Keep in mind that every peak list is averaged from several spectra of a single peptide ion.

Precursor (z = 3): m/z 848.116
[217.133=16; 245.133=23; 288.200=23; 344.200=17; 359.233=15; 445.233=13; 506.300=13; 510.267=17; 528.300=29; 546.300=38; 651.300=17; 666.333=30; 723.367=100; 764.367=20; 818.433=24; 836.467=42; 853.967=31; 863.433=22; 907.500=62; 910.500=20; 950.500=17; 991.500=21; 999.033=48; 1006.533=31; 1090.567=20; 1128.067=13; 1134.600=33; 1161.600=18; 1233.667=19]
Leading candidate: LMVTTPPPAC(cam)QLVQVALGC(cam)FALR
ID confidence: 0.99
Modified residues: carbamidomethylation on C10 and carbamidomethylation on C19
Share of listed intensity explained: 72%
Peak assignments: a2 = 217.133; b2 = 245.133; y2 = 288.200; b3 = 344.200; y3 = 359.233; b4 = 445.233; y4 = 506.300; b5-H2O = 528.300; b5 = 546.300; y5 = 666.333; y6 = 723.367; y7 = 836.467; y8 = 907.500; y17^2 = 950.500; y18^2 = 999.033; y9 = 1006.533; y10 = 1134.600; y11 = 1233.667

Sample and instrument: The specimen is from Rattus norvegicus. Note that fragmentation was by CID.